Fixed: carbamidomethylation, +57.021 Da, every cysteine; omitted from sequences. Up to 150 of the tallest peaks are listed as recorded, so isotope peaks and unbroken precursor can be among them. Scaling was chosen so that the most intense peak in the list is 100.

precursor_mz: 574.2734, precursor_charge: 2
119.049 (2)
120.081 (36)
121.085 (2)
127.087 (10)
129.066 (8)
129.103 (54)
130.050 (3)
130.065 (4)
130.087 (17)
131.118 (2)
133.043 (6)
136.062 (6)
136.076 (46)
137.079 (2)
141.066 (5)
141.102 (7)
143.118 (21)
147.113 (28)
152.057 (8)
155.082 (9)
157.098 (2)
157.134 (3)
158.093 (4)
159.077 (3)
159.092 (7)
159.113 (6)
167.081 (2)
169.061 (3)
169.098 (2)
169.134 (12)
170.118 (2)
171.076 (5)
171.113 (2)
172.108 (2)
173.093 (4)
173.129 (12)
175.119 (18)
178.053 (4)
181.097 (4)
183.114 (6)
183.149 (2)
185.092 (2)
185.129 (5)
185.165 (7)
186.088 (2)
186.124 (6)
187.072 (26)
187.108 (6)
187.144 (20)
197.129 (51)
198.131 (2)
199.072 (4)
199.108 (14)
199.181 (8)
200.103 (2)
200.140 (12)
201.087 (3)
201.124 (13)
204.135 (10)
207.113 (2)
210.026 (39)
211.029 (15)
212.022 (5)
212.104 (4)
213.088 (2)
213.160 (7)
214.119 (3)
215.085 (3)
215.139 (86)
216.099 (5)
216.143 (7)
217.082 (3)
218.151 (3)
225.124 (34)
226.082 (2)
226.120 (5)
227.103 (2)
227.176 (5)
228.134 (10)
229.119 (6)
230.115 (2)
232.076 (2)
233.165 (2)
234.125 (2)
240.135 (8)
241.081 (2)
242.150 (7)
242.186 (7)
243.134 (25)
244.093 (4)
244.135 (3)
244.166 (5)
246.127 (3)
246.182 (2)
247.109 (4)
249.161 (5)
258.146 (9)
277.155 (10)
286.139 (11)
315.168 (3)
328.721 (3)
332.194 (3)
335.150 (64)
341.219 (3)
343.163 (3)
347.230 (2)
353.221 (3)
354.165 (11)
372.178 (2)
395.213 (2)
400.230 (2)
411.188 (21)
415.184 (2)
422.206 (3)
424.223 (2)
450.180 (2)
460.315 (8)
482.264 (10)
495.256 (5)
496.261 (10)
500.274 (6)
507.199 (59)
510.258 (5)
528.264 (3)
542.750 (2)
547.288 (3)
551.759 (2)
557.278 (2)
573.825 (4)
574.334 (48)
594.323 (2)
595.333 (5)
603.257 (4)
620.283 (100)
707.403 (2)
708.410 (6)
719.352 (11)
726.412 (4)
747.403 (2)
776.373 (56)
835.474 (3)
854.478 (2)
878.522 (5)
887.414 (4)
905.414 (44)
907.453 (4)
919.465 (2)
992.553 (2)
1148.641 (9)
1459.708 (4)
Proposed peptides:
* ELEGVLGDCR (high)
PTMs: only the fixed ones
Calculated mass: 1146.5339 Da
Explained intensity: 47%
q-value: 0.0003
Measured neutral mass: 1146.532 Da
Residues the ladder does not order: E1-L2
Interpreted peaks: 129.103 int. GV-28, 133.043 Imm-C(cam), 143.118 int. LG-28, 157.098 int. GV, 158.093 y1-17, 159.077 int. EG-28, 169.061 int. EG-18, 171.113 int. LG, 175.119 y1, 185.165 int. VL-28, 187.072 int. EG, 213.160 int. VL, 215.139 a2, 216.143 a2 13C, 225.124 b2-18, 243.134 b2, 244.135 b2 13C, 286.139 int. EGV, 335.150 y2, 354.165 b3-18, 372.178 b3, 411.188 b4-18, 450.180 y3, 500.274 a5, 507.199 y4, 510.258 b5-18, 528.264 b5, 603.257 y5-17, 620.283 y5, 719.352 y6, 776.373 y7, 905.414 y8

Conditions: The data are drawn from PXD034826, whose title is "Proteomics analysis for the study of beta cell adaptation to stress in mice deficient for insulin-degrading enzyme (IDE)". Species: Mus musculus. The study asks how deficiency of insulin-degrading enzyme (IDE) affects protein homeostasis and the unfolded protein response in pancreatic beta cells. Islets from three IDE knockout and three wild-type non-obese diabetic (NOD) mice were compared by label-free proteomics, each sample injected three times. The sample: strain: NOD; material: pancreatic islets. Digestion of the proteins employed trypsin. What were the spectra measured on? timsTOF. Charge deconvolution was applied to those fragments whose charge was readable.